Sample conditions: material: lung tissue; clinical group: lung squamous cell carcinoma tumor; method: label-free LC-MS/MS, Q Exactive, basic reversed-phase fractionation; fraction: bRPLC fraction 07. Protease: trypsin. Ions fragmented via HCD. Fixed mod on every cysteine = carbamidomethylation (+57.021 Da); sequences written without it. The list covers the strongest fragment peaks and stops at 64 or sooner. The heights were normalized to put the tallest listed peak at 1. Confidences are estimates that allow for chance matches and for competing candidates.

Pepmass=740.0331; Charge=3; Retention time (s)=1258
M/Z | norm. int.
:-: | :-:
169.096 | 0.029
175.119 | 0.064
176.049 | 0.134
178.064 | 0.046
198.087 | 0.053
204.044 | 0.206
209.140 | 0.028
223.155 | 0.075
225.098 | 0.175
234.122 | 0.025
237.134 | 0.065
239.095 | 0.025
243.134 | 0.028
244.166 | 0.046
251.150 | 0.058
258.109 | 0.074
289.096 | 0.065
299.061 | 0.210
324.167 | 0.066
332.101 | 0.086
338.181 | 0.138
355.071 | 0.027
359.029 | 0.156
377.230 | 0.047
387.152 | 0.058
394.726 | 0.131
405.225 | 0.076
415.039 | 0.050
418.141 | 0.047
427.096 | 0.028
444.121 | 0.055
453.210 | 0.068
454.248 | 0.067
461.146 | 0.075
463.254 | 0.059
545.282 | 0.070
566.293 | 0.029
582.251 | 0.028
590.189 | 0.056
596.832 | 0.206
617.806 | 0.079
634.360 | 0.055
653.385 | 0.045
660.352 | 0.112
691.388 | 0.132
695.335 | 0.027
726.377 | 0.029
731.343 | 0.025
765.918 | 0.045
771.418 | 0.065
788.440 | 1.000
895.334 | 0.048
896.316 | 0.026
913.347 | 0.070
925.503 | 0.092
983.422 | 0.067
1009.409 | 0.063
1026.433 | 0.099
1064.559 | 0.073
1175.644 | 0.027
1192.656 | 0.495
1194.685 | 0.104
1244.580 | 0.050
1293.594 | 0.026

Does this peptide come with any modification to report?
Modified: yes (carbamylation on the N-terminus).

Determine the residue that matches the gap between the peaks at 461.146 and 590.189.
The gap equals 129.043 and corresponds to glutamate (E), which has a residue mass of 129.043.

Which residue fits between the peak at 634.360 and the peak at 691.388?
The gap comes to 57.028. The residue that fits is glycine (G), residue mass 57.021.

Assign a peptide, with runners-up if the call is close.
1. [Carbamyl]-CQEEVSHIPAVHPGSFRPK	almost certain, 99%

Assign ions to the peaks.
[(169.096, "internal PA"), (176.049, "a1"), (204.044, "b1"), (209.140, "internal VH-CO"), (223.155, "internal HI-CO"), (225.098, "internal SH"), (237.134, "internal VH"), (244.166, "y2"), (251.150, "internal HI"), (258.109, "internal QE"), (324.167, "internal VSH"), (332.101, "b2"), (338.181, "internal SHI"), (387.152, "internal QEE"), (394.726, "y7++"), (405.225, "internal PAVH"), (444.121, "b3-NH3"), (453.210, "internal EVSH"), (454.248, "y8-H2O++"), (461.146, "b3"), (463.254, "y8++"), (545.282, "internal PGSFR"), (590.189, "b4"), (596.832, "y11++"), (634.360, "y5"), (653.385, "y12++"), (691.388, "y6"), (771.418, "y7-NH3"), (788.440, "y7"), (895.334, "b7-H2O"), (896.316, "b7-NH3"), (913.347, "b7"), (925.503, "y8"), (1009.409, "b8-NH3"), (1026.433, "b8"), (1175.644, "y11-NH3"), (1192.656, "y11"), (1293.594, "b11")]

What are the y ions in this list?
y2, y5, y6, y7, y8, y11 and y12.

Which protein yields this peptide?
HLA class II histocompatibility antigen gamma chain (CD74, P04233), residues 213 to 231.

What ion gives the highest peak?
m/z 788.440 = y7; the last 7 residues (PGSFRPK), charge 1+.

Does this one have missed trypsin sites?
The peptide contains none.